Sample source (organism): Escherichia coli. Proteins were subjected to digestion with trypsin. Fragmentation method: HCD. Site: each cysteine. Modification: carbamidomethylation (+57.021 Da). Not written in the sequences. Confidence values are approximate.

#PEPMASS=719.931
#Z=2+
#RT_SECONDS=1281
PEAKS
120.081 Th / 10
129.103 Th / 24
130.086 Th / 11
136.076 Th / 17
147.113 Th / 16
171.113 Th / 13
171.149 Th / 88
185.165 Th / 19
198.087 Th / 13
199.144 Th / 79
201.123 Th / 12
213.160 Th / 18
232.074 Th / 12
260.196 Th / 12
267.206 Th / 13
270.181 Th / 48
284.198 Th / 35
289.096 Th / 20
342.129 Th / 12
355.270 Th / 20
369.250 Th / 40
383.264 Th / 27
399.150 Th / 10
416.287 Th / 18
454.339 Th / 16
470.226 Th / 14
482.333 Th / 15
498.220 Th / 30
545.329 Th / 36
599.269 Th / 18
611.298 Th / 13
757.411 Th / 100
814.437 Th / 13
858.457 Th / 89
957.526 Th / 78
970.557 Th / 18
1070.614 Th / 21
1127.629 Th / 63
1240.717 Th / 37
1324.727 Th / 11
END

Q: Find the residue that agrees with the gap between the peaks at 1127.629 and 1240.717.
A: Gap: 113.088 | Match: leucine or isoleucine (L/I) | Residue mass: 113.084

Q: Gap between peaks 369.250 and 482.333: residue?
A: The interval measures 113.083 and matches leucine or isoleucine (L/I), residue mass 113.084.

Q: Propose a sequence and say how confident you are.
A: VVLGLVTPDEGVIK [confident]

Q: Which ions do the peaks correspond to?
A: y1-H2O at 129.103 | y1-NH3 at 130.086 | y1 at 147.113 | LG internal at 171.113 | a2 at 171.149 | VL-CO internal at 185.165 | b2 at 199.144 | VT internal at 201.123 | VL internal at 213.160 | y2 at 260.196 | VLG internal at 270.181 | LGL internal at 284.198 | PDE internal at 342.129 | b4 at 369.250 | VLGL internal at 383.264 | PDEG internal at 399.150 | y4 at 416.287 | a5 at 454.339 | b5 at 482.333 | PDEGV internal at 498.220 | y5 at 545.329 | y7 at 757.411 | y8 at 858.457 | y9 at 957.526 | y10 at 1070.614 | y11 at 1127.629 | y12 at 1240.717